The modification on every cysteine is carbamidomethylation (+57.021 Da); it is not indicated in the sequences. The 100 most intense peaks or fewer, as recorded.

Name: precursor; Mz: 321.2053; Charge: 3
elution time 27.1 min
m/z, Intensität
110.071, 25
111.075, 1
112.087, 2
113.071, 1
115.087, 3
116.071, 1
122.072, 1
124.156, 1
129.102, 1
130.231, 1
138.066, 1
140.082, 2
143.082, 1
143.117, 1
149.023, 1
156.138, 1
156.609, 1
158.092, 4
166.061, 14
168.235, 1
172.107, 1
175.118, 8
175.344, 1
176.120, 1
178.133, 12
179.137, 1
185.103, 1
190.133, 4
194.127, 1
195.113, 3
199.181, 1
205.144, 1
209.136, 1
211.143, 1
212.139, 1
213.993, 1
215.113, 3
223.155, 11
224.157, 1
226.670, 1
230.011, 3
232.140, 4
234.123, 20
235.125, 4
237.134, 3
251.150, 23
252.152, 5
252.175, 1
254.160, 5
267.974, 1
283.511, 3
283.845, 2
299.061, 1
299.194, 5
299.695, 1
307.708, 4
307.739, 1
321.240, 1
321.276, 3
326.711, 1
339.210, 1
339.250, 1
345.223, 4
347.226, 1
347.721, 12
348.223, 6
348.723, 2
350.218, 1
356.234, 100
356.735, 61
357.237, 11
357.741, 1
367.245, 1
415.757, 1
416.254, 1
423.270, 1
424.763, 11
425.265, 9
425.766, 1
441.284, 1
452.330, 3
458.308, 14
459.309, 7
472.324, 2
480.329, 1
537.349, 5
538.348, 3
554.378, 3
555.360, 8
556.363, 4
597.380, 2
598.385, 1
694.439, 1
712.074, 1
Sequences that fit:
* LHRPLLGR [0.99]
Mods: none; Molecular formula: C43H76N16O9; Precursor error: -4.2 ppm; Backbone bonds with an ion: 7 of 7; Protein match: Solute carrier family 35 member F6 (SLC35F6, Q8N357); Position in protein: 336-343; Species: Homo sapiens
Marked peaks:
Imm-H	110.071
Imm-H isotope	111.075
Imm-R-NH3	112.087
y1-NH3	158.092
y1	175.118
y1 isotope	176.120
internal PL	211.143
y2-NH3	215.113
a2	223.155
a2 isotope	224.157
y2	232.140
b2	251.150
b2 isotope	252.152
internal RP	254.160
y7+++	283.511
y7+++ isotope	283.845
y3	345.223
y6-NH3++	347.721
y6-NH3++ isotope	348.223
y6-NH3++ 2nd isotope	348.723
y6++	356.234
y6++ isotope	356.735
y6++ 2nd isotope	357.237
y6++ 3rd isotope	357.741
internal RPL	367.245
y7++	424.763
y7++ isotope	425.265
y7++ 2nd isotope	425.766
y4-NH3	441.284
y4	458.308
y4 isotope	459.309
internal RPLL	480.329
y5	555.360
y5 isotope	556.363
y6-NH3	694.439

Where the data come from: Sample source (organism): Homo sapiens. Fragmentation was done with HCD.